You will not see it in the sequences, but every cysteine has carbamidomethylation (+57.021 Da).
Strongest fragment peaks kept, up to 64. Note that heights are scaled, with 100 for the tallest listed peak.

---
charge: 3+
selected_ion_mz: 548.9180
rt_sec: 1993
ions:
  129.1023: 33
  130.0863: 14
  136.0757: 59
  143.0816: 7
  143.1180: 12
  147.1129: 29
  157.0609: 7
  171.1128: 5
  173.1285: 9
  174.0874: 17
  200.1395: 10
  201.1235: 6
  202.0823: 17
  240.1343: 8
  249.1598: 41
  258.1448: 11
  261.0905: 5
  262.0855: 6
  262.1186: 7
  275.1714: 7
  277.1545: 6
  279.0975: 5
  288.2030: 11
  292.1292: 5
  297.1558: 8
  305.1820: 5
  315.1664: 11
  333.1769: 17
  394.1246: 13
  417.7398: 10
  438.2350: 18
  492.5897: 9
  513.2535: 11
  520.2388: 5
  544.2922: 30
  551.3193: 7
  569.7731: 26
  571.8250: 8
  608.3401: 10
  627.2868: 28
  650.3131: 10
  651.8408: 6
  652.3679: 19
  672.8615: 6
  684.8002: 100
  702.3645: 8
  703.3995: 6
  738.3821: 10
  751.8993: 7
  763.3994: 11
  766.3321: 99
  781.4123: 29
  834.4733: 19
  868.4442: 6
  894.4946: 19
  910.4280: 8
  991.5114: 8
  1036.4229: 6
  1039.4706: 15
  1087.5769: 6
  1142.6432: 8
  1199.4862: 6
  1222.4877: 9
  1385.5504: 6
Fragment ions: y1 +K at 147.1129; y3 +GE at 333.1769; y7 at 910.4280; y8 +E at 1039.4706; y8^2 at 520.2388; y9^2 +V at 569.7731; y10^2 +D at 627.2868; y11^2 +D at 684.8002; y12^2 +Y at 766.3321; b2 +IY at 277.1545; y1-H2O at 129.1023; y1-NH3 at 130.0863; y2-H2O at 258.1448; y3-H2O at 315.1664; a2 at 249.1598; internal-YD at 279.0975; internal-YDD at 394.1246; imm. Y at 136.0757
Assignment: IYDDVEERYEGEK
Estimated confidence: 0.99
PTMs: none
Elemental formula: C71H105N17O28
Calculated mass: 1643.7315 Da
Cleavages seen: 8 of 12
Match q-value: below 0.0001
Residues whose order the peaks leave open: E7-E10, G11-E12

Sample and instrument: The study's record names Sulfurospirillum multivorans and Sulfurospirillum cavolei NBRC 109482. Proteomics of Sulfurospirillum multivorans and Sulfurospirillum cavolei to study fermentative hydrogen production. Cells were grown on pyruvate alone (fermentation) or pyruvate with fumarate as electron acceptor (respiration), and their proteomes were compared to identify the hydrogenase and enzymes involved in fermentation. Proteolysis: trypsin. Instrument: Orbitrap Fusion; fragmentation: HCD.